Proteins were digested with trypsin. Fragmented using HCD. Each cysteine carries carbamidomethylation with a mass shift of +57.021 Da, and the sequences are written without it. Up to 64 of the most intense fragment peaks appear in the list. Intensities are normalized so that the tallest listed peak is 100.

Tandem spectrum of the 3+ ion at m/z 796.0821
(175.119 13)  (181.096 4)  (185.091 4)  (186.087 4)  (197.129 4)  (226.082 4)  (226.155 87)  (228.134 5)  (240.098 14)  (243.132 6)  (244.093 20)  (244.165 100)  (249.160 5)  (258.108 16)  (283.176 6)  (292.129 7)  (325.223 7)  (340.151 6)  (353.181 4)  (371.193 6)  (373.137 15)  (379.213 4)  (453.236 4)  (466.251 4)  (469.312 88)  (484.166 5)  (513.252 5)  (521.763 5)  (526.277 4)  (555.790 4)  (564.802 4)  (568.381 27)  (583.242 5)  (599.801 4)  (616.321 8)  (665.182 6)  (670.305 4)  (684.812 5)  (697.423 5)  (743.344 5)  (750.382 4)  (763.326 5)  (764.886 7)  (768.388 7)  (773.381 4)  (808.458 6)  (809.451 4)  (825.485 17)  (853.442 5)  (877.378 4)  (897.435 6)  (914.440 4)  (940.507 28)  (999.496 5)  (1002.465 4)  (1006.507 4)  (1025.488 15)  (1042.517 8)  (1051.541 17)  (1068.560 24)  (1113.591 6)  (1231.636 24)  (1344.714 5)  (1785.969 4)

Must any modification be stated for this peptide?
Yes, it carries carbamylation on the N-terminus.

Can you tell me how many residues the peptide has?
Number of residues: 19.

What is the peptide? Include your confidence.
(carb)-KKNEELEQLYQDQEVPKPK (99%)

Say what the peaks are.
197.129 is internal-VP | 226.082 is internal-NE-H2O | 226.155 is y2-H2O | 240.098 is internal-EQ-H2O | 243.132 is internal-EL | 244.093 is internal-NE | 244.165 is y2 | 258.108 is internal-EQ | 283.176 is b2-NH3 | 292.129 is internal-YQ | 325.223 is internal-VPK | 353.181 is internal-LEQ-H2O | 371.193 is internal-LEQ | 373.137 is internal-NEE | 469.312 is y4 | 513.252 is b8-NH3++ | 521.763 is b8++ | 526.277 is y9-NH3++ | 568.381 is y5 | 616.321 is y10++ | 697.423 is y6 | 768.388 is b6-NH3 | 808.458 is y7-NH3 | 825.485 is y7 | 897.435 is b7-NH3 | 940.507 is y8 | 1025.488 is b8-NH3 | 1042.517 is b8 | 1051.541 is y9-NH3 | 1068.560 is y9 | 1231.636 is y10 | 1344.714 is y11

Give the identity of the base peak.
That peak, m/z 244.165, is y2: the last 2 residues (PK), charge 1+.

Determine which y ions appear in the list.
y2, y4, y5, y6, y7, y8, y9, y10 and y11.

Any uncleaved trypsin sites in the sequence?
Yes, 2: after K1 and K2.

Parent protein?
Pyridoxine-5'-phosphate oxidase (PNPO, Q9NVS9), residues 186 to 204.